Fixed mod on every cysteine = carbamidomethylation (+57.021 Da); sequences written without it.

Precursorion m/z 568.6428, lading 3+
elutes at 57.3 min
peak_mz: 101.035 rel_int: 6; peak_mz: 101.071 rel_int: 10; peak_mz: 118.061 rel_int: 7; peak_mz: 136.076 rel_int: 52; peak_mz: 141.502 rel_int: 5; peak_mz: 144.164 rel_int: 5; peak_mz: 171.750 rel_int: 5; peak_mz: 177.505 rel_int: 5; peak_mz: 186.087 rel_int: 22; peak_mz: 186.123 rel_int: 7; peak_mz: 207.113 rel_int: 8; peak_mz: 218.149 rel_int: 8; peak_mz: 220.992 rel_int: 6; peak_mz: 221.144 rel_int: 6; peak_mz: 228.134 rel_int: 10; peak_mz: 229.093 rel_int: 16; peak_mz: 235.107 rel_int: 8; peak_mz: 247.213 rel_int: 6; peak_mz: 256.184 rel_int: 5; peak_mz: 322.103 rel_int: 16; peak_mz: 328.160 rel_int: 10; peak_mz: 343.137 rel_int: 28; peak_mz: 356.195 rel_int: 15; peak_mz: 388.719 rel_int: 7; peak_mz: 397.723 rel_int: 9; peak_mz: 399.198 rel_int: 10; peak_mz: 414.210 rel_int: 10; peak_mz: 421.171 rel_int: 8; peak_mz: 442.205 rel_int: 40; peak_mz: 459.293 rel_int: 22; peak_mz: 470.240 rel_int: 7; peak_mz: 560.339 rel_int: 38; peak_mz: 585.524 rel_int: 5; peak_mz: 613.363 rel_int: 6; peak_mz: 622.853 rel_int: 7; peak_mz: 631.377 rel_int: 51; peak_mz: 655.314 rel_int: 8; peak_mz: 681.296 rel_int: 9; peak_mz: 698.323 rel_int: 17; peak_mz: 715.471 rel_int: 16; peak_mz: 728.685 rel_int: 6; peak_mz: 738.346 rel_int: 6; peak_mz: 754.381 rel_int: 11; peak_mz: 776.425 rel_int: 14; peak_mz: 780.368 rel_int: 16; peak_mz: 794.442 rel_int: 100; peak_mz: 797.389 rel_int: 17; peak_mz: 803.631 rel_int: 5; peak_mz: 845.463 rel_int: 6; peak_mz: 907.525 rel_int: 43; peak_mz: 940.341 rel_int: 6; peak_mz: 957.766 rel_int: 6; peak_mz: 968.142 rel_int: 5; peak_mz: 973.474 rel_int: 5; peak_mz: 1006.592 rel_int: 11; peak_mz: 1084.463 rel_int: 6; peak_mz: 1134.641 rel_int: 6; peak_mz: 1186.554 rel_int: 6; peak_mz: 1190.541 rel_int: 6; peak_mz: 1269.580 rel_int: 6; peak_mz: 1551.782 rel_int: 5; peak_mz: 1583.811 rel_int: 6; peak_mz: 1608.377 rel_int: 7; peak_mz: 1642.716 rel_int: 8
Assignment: [+43.0058]-GQNVQQVIYATGALAK [high]
Mods: carbamylation on the N-terminus | Monoisotopic mass: 1702.9002 Da | Mass error: +3.7 ppm | Explained intensity: 69% | Bond coverage: 12 of 15 | Order not shown by the fragments: G12-L14, A15-K16
Peak labels:
ion	m/z
b1	101.035
Q immonium	101.071
Y immonium	136.076
int YA-CO	207.113
y2	218.149
int VQ	228.134
b2	229.093
int YA	235.107
b3	343.137
int VQQ	356.195
y8-H2O²⁺	388.719
y8²⁺	397.723
a4	414.210
b4	442.205
y5	459.293
y6	560.339
y7-H2O	613.363
y12-H2O²⁺	622.853
y7	631.377
b6-NH3	681.296
b6	698.323
y8-H2O	776.425
b7-NH3	780.368
y8	794.442
b7	797.389
y9	907.525
y10	1006.592
y11	1134.641

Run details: This one is from Homo sapiens. Recorded for this sample: clinical group: histologically normal; time: adult; material: esophagus; extract: basic reversed-phase peptide fractionation; method: basic reversed-phase fractionation, LTQ Orbitrap Velos; fraction: 16. For digestion, trypsin was used. Precursor fragmentation: HCD.